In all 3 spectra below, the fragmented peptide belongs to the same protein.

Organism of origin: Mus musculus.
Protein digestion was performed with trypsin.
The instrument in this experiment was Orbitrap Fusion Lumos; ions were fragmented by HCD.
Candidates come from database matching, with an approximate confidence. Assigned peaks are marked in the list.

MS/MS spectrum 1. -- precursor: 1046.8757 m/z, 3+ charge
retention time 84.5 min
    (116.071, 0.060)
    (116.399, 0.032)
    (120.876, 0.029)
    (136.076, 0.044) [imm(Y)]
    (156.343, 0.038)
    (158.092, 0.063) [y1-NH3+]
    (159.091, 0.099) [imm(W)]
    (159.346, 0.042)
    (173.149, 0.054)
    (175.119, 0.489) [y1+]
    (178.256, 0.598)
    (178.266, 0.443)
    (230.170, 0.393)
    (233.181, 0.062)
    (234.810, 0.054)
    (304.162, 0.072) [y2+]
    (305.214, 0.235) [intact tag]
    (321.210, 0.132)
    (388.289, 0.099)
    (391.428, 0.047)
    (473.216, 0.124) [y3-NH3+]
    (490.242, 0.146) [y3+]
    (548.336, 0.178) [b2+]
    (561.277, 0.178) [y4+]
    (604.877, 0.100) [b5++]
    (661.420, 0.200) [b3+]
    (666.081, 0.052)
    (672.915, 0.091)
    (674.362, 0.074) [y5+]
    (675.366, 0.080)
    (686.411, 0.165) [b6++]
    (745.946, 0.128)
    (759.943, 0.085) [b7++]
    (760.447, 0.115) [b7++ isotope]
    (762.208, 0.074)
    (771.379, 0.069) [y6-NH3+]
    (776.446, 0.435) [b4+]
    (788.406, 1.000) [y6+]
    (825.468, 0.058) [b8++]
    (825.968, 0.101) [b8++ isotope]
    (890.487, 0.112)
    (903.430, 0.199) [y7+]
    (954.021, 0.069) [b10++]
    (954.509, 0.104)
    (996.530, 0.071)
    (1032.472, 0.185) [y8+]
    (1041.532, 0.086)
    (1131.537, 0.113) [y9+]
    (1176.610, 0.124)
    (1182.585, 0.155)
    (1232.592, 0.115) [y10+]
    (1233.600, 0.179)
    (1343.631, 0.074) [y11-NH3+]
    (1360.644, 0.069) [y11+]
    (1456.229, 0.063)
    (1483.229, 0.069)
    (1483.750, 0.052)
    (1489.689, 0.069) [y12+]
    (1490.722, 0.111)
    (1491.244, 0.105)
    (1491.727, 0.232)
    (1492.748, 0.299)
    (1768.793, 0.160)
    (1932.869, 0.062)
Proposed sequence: DK(+304.21)LDK(+304.21)YFMEQTVEDNLAWER
Certainty: very high

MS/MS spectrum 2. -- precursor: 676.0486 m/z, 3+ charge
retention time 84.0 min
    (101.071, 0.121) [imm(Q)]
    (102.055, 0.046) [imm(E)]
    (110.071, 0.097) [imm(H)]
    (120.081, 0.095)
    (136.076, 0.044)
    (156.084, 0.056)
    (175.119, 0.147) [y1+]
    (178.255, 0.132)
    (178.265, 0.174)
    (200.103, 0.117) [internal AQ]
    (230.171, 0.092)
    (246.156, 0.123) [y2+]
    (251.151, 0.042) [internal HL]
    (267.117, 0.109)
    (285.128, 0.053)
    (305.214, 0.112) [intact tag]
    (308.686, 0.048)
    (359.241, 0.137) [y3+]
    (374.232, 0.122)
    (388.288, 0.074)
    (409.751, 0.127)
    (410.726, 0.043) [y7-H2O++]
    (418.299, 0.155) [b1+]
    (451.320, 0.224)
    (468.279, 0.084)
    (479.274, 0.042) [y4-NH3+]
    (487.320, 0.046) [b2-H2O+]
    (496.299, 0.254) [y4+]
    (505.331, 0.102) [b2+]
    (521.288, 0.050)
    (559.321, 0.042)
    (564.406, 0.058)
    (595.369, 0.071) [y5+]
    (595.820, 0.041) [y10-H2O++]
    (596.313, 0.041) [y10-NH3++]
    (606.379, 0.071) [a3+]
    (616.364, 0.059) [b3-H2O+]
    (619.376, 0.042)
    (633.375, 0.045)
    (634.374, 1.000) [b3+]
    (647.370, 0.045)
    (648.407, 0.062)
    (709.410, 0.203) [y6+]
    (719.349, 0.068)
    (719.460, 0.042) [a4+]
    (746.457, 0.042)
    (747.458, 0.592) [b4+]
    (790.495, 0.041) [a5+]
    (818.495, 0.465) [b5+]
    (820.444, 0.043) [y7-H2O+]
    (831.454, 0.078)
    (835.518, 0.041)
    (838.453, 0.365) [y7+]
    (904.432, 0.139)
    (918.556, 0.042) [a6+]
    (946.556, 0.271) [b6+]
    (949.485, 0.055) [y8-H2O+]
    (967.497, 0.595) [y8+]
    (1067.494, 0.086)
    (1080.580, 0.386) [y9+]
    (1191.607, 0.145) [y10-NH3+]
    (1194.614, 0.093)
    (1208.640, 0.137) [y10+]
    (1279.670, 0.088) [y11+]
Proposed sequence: (+304.21)-LSELAQLEENVHLAR
Certainty: very high

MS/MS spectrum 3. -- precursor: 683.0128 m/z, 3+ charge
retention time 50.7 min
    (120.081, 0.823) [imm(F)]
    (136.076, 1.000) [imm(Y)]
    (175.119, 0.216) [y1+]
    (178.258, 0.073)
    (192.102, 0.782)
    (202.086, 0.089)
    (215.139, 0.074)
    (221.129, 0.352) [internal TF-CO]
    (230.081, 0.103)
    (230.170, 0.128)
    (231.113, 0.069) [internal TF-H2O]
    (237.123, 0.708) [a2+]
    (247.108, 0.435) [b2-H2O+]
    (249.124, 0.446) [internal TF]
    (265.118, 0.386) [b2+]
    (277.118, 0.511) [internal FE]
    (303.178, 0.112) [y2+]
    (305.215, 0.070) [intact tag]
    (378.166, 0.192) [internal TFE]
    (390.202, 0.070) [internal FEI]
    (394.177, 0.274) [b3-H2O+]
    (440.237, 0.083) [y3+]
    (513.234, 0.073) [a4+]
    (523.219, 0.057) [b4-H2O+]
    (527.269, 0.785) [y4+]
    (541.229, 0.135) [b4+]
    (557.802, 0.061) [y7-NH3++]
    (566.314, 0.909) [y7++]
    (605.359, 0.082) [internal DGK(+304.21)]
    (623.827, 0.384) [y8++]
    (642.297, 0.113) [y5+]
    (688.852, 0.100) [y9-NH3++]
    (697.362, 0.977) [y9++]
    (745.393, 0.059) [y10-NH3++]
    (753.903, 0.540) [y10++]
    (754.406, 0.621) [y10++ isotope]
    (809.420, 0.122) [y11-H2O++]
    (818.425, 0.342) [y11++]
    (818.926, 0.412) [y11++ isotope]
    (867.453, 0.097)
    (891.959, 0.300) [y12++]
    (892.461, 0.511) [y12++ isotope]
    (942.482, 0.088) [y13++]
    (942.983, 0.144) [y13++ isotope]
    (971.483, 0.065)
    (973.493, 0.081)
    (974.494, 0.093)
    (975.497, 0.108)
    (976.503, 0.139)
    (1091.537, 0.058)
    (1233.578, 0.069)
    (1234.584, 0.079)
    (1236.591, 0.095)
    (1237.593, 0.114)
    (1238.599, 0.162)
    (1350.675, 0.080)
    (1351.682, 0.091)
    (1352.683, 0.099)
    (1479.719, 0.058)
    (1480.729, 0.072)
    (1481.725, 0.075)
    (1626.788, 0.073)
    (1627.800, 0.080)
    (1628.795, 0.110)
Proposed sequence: YTFEIFDGK(+304.21)DSHQR
Certainty: very high

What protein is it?
Myomesin 2 (Myom2, Q14BI5).

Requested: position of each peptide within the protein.
LSELAQLEENVHLAR (105-119), DKLDKYFMEQTVEDNLAWER (124-143), YTFEIFDGKDSHQR (1301-1314).

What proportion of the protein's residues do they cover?
Together they cover 49 out of 1463 residues (3%).